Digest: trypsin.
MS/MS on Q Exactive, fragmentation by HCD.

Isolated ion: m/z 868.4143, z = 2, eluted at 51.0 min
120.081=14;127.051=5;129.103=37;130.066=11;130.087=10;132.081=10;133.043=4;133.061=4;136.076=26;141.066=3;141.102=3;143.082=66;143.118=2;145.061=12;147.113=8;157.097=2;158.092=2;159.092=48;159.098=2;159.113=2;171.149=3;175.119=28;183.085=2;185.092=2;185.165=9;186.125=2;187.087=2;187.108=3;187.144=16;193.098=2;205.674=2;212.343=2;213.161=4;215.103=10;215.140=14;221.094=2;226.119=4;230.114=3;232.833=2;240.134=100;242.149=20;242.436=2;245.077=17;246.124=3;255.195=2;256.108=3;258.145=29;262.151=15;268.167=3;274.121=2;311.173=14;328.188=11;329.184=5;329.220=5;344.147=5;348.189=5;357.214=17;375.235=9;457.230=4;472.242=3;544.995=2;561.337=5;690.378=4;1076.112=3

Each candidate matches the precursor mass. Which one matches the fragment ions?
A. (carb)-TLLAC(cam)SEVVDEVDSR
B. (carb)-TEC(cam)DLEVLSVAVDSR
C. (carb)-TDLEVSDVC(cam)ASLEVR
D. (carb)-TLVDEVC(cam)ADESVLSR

Answer: D, (carb)-TLVDEVC(cam)ADESVLSR. The matched b and y ions number 4 for A, 3 for B, 2 for C and 9 for D.

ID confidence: 0.90
Fragment ions: 133.043 = immonium C(cam); 145.061 = b1; 158.092 = y1-NH3; 175.119 = y1; 240.134 = b2-H2O; 258.145 = b2; 262.151 = y2; 328.188 = LVD internal; 329.220 = a3; 344.147 = VDE internal; 357.214 = b3; 375.235 = y3; 457.230 = LVDE internal; 472.242 = b4; 561.337 = y5; 690.378 = y6